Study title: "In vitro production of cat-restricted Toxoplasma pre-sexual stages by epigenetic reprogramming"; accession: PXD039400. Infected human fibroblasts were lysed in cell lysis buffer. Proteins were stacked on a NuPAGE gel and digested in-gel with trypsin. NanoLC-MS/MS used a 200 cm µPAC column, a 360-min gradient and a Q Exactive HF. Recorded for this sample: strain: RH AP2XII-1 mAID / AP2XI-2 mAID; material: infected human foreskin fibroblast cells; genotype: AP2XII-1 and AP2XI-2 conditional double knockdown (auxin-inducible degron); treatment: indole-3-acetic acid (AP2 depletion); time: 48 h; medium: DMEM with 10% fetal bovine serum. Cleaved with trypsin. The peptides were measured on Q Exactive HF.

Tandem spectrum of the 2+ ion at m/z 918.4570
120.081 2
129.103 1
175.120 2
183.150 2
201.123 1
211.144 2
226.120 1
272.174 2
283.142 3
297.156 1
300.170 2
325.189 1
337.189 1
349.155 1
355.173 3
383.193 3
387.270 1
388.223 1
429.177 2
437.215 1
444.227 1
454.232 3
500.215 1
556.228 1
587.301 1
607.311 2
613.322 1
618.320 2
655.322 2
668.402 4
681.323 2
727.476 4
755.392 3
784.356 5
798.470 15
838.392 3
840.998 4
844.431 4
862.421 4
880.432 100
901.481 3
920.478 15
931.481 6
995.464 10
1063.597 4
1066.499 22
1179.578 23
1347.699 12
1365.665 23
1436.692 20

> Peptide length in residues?
The peptide is 16 residues long.

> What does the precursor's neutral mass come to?
Result 1834.899 Da; calc: (m/z − 1.00728) × 2.

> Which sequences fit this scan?
- QATVAWLADPQAFFDR	0.99

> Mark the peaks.
120.08 -> imm F | 175.12 -> y1 | 201.12 -> internal TV | 226.12 -> internal PQ | 272.17 -> internal WL-CO | 283.14 -> b3-H2O | 297.16 -> internal PQA | 300.17 -> internal WL | 383.19 -> b4-NH3 | 437.22 -> y3 | 444.23 -> internal PQAF | 454.23 -> b5-NH3 | 655.32 -> y5 | 862.42 -> y7-H2O | 880.43 -> y7 | 995.46 -> y8 | 1066.50 -> y9 | 1179.58 -> y10 | 1365.67 -> y11 | 1436.69 -> y12

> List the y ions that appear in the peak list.
y1, y3, y5, y7, y8, y9, y10, y11 and y12.

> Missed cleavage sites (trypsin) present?
The peptide contains none.

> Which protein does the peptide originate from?
Uncharacterized protein (BN1205_062550, B9Q6Q4, Toxoplasma gondii), residues 1021 to 1036.